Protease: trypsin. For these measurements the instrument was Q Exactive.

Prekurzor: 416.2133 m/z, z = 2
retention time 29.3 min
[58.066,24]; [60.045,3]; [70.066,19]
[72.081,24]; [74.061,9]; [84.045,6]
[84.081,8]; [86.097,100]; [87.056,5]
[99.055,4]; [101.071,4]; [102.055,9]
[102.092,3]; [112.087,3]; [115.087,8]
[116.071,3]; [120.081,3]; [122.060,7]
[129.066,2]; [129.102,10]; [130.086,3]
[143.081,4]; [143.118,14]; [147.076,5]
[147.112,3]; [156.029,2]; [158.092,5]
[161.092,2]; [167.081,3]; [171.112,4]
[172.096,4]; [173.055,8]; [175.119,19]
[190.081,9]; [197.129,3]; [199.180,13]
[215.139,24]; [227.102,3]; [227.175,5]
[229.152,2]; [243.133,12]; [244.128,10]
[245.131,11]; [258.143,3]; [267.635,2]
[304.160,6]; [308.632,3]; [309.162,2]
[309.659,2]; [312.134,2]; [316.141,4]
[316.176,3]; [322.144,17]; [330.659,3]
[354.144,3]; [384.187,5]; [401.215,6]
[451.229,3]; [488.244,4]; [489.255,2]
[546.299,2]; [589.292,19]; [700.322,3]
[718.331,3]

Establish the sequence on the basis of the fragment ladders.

Neutral precursor mass: 830.412 Da, from m/z 416.2133 at charge 2+.

For the y series, read from the C-terminus and start from water plus a proton (19.018):
y1 175.119: +156.101 = R
y2 304.160: +129.041 = E
y3 401.215: +97.055 = P
y4 488.244: +87.029 = S
y5 589.292: +101.048 = T
y6 718.331: +129.039 = E
The whole peptide (MH+) lies 113.09 above the last y ion, matching L/I

The peptide LETSPER is the match, with a theoretical mass of 830.413 Da. The mass differences alone cannot distinguish L from I.

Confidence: high
Labelled peaks:
L/I immonium	86.10
a2	215.14
y5	589.29
y1	175.12
P immonium	70.07
b2	243.13
E immonium	102.06
T immonium	74.06
y2	304.16
y3	401.22
E-H2O immonium	84.05
y3-NH3	384.19
y1-NH3	158.09
y4	488.24
PE internal	227.10
y6	718.33
R-NH3 immonium	112.09
y6-H2O	700.32
S immonium	60.05